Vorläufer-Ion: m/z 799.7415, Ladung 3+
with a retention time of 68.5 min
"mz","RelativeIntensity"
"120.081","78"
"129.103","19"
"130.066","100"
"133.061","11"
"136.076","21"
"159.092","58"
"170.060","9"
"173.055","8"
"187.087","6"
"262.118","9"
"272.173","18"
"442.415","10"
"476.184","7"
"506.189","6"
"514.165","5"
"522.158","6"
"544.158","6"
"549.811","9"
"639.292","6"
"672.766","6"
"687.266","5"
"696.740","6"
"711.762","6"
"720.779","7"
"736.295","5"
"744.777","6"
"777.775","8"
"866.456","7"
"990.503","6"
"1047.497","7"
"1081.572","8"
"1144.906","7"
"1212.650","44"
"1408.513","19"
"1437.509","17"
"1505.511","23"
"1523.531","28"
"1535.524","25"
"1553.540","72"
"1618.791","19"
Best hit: GVFNTFLYQDNPTLEVMRPR
ID confidence: 0.90
Alternative assignments: none found
Modified residues: none; Elemental formula: C108H165N29O31S; Calculated monoisotopic mass: 2396.1947 Da; Precursor error: +3.3 ppm; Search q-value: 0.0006; Residues whose order the peaks leave open: G1-N4, T5-F6, Y8-D10, P12-R18, P19-R20
Ions assigned: 120.081 imm. F | 129.103 a2 | 136.076 imm. Y | 272.173 y2 | 549.811 y9²⁺ | 866.456 y14²⁺ | 990.503 y16²⁺ | 1081.572 y9-NH3 | 1212.650 y10 | 1618.791 y13

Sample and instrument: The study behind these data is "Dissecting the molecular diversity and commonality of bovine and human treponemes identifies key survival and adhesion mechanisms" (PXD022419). Conditions of this sample: material: cell pellet. The sample was digested using trypsin. The measurements were made on Q Exactive.